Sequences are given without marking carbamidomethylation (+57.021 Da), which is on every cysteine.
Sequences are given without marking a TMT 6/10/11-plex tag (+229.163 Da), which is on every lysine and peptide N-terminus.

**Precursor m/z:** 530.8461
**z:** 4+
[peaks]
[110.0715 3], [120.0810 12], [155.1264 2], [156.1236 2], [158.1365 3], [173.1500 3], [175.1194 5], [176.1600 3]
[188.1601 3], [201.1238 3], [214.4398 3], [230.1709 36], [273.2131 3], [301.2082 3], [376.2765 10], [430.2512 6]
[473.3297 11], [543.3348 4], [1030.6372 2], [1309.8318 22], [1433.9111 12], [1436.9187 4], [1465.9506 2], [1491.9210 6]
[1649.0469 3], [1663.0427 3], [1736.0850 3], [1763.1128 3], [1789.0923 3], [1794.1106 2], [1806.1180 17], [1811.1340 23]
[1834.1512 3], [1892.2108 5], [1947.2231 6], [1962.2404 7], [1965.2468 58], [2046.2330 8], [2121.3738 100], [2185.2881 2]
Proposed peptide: AELLYKKNPK, very likely
Modifications: only the fixed ones
Elemental formula: C88[13C]16H174N18[15N]4O23
Theoretical neutral mass: 2119.3540 Da
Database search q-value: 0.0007
Source protein: Histidine--tRNA ligase, cytoplasmic (HARS1, P12081)
Organism: Homo sapiens
Residues the ladder does not order: L4-N8
Marked peaks: intact tag at 230.1709 | a1 at 273.2131 | b1 at 301.2082 | y1 at 376.2765 | b2 at 430.2512 | y2 at 473.3297 | b3 at 543.3348

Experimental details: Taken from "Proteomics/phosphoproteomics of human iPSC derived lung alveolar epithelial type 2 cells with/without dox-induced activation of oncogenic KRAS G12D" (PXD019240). The specimen is from Homo sapiens. The sample: strain: iPSC line with NKX2-1 GFP and SFTPC tdTomato reporters; material: iPSC-derived alveolar epithelial type 2 cells; genotype: doxycycline-inducible KRAS G12D in AAVS1; extract: whole proteome; tmt mix: doxycycline vs vehicle. The peptides result from digestion with trypsin. The spectra were recorded on Q Exactive HF-X. Fragments with a clear isotope pattern were recalculated as singly charged ions.